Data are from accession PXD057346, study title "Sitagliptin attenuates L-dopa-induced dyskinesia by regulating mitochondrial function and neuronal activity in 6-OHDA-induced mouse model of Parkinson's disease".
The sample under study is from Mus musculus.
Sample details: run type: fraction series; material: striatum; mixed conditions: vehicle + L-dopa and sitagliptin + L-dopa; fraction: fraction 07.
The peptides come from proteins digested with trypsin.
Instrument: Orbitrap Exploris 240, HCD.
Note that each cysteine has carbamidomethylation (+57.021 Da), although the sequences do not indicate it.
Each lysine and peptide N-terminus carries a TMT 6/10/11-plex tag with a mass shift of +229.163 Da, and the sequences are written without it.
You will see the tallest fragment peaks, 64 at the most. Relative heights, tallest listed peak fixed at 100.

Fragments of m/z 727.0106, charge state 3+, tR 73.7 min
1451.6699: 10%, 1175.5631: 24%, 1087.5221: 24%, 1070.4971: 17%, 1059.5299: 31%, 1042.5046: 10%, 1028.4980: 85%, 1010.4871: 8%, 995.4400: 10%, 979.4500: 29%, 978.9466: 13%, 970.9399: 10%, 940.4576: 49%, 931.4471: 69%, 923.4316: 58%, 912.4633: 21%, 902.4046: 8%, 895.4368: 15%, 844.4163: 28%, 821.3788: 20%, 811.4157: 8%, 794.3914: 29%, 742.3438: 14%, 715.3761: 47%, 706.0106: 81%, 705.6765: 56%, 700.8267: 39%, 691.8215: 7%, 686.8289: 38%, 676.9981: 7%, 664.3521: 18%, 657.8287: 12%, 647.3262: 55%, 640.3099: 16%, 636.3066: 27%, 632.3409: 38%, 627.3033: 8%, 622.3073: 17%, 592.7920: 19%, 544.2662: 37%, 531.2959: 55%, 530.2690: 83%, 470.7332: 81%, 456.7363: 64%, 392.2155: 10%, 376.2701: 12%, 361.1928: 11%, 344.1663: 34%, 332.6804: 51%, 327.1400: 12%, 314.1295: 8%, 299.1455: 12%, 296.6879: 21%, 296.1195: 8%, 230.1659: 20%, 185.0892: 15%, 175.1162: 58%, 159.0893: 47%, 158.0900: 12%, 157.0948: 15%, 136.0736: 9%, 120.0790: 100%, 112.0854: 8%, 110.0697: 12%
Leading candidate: YRDFEFPSEM[+15.9949]TGIWR
Posterior probability: 99%
Lower-ranked matches: nothing close
PTMs: oxidation on M10; Calculated monoisotopic mass: 2178.0407 Da; Precursor error: -14.1 ppm; Explained intensity: 76%; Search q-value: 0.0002; Protein match: Chloride intracellular channel protein 6 (Clic6, Q8BHB9); Position in protein: 549-563; Protein's organism: Mus musculus; Neutral mass: 2178.010 Da; Stretches of unproven order: Y1-D3, G12-I13
Assigned peaks: 120.0790 imm(F), 1028.4980 y9-CH4SO, 706.0106 prec-CH4SO+++ M+1, 470.7332 b5++, 931.4471 y8-CH4SO, 175.1162 y1, 923.4316 b5-NH3, 705.6765 prec-CH4SO+++, 531.2959 y4, 647.3262 b3-NH3, 332.6804 b3++, 940.4576 b5, 715.3761 y6-CH4SO, 159.0893 imm(W), 700.8267 b9++, 632.3409 y5, 544.2662 b6++, 344.1663 y2-NH3, 1059.5299 a6, 794.3914 b4-NH3, 844.4163 y7-CH4SO, 636.3066 b8++, 1175.5631 y10-CH4SO, 1087.5221 b6, 912.4633 a5, 230.1659 tag ion, 592.7920 b7++, 664.3521 b3, 1070.4971 b6-NH3, 185.0892 int PS, 157.0948 int PS-CO, 158.0900 y1-NH3, 361.1928 y2, 995.4400 y8, 1451.6699 y12-CH4SO, 136.0736 imm(Y), 296.1195 int PSE-H2O, 627.3033 b8-H2O++, 314.1295 int PSE, 112.0854 imm(R-NH3), 811.4157 b4, 691.8215 b9-H2O++